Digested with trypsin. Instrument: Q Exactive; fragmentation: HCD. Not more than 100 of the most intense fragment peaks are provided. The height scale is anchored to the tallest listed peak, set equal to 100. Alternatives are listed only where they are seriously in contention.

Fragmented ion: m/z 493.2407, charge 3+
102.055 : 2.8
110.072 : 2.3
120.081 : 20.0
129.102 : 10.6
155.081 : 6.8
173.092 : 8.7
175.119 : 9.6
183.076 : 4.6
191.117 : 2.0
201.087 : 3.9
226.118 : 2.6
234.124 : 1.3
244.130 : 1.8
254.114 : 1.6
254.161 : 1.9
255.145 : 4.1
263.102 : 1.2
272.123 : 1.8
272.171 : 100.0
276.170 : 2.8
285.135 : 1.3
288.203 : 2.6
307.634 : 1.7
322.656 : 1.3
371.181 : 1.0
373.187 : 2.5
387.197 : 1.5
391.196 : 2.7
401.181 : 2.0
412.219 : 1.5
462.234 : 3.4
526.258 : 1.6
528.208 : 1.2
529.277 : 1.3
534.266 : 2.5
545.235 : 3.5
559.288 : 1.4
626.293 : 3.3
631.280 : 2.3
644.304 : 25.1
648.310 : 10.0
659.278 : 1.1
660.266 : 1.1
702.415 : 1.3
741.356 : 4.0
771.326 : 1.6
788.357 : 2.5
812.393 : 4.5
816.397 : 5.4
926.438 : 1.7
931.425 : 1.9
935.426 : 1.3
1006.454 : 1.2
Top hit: EAAFKDPANFDPR [very strong, 99%]
Elemental formula: C66H96N18O21
Calculated monoisotopic mass: 1476.6997 Da
Precursor error: +0.4 ppm
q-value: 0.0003
Observed mass: 1476.700 Da
Fragment assignments: a1+ at 102.06, imm. F at 120.08, a2+ at 173.09, y1+ at 175.12, b2-H2O+ at 183.08, b2+ at 201.09, a3+ at 244.13, b3-H2O+ at 254.11, y2-H2O+ at 254.16, y2-NH3+ at 255.15, int(FD) at 263.10, b3+ at 272.12, y2+ at 272.17, int(FK) at 276.17, b6-H2O++ at 322.66, b7-H2O++ at 371.18, y3+ at 387.20, int(FKD) at 391.20, b4-H2O+ at 401.18, int(KDPA) at 412.22, int(AFKD) at 462.23, b5-H2O+ at 529.28, y4+ at 534.27, int(PANFD) at 545.24, y5-NH3+ at 631.28, b6-H2O+ at 644.30, y5+ at 648.31, b7-H2O+ at 741.36, b8-H2O+ at 812.39, y7+ at 816.40, b9-H2O+ at 926.44, y8+ at 931.43